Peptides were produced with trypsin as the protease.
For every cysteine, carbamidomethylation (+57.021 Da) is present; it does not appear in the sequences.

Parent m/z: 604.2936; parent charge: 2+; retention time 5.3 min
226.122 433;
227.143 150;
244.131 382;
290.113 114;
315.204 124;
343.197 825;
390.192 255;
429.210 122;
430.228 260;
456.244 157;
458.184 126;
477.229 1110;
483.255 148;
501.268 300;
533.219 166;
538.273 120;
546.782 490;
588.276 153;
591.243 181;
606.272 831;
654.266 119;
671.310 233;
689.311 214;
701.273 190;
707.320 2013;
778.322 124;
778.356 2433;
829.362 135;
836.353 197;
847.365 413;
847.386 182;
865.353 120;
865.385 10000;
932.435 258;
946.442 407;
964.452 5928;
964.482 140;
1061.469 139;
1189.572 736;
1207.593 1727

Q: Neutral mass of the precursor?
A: It comes to 1206.573 Da, via (m/z − 1.00728) × 2.

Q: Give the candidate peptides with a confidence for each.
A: DKVSATESGGEK
Conf.: very strong

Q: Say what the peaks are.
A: b2-H2O at 226.12, b2 at 244.13, a3 at 315.20, b3 at 343.20, y4 at 390.19, b9-H2O++ at 429.21, b4 at 430.23, y5 at 477.23, b5-H2O at 483.26, b5 at 501.27, y11-NH3++ at 538.27, y11++ at 546.78, y6 at 606.27, y7-H2O at 689.31, y7 at 707.32, y8 at 778.36, y9-H2O at 847.39, y9 at 865.39, b10 at 932.44, y10-H2O at 946.44, y10 at 964.45, b11 at 1061.47

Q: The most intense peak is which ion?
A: m/z 865.385 is y9: the last 9 residues (SATESGGEK), charge 1+.